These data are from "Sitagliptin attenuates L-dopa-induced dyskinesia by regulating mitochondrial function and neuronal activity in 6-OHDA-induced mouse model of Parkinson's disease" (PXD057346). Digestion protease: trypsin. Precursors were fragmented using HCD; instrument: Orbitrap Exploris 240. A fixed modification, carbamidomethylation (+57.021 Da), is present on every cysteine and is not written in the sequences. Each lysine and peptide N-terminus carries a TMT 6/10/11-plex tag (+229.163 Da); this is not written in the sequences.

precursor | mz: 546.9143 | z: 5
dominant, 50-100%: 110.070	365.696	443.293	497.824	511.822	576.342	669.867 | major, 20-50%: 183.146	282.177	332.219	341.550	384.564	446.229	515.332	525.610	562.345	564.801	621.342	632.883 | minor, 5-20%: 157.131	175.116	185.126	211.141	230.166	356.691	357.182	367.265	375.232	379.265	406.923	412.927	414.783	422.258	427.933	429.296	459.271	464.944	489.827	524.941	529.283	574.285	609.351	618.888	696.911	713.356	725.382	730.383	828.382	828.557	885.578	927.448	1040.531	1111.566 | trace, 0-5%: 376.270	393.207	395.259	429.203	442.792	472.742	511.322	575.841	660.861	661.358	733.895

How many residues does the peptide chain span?
Residue count: 21.

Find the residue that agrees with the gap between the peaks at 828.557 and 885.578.
Measured gap 57.021 versus residue mass 57.021: a match to glycine (G).

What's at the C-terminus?
It is arginine (R).

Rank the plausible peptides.
1. KVAAGHELQPLAIVDQRPSSR (confidence 99%)

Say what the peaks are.
Imm-H (110.070); internal LA-CO (157.131); y1 (175.116); internal PL-CO (183.146); internal LA (185.126); internal PL (211.141); cleaved tag (230.166); internal PLA (282.177); b6^3+ (341.550); y6-H2O^2+ (356.691); y6-NH3^2+ (357.182); y6^2+ (365.696); b3^2+ (379.265); b7^3+ (384.564); internal PLAI (395.259); b4^2+ (414.783); b8^3+ (422.258); y4-NH3 (429.203); b5^2+ (443.293); y4 (446.229); b9^3+ (464.944); y8^2+ (472.742); b6^2+ (511.822); y9^2+ (529.283); y10^2+ (564.801); b7^2+ (576.342); internal PLAIVD (609.351); y11^2+ (621.342); b8^2+ (632.883); y12-H2O^2+ (660.861); y12-NH3^2+ (661.358); y12^2+ (669.867); b9^2+ (696.911); y6-NH3 (713.356); y13-NH3^2+ (725.382); y6 (730.383); y13^2+ (733.895); y7-NH3 (828.382); b4 (828.557); b5 (885.578); y8-NH3 (927.448); y9-NH3 (1040.531); y10-NH3 (1111.566)

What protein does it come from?
Gap junction alpha-1 protein (Gja1, P23242), residues 346 to 366.

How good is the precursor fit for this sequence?
Taking 546.9214 as the calculated m/z, the error equals -13.0 ppm.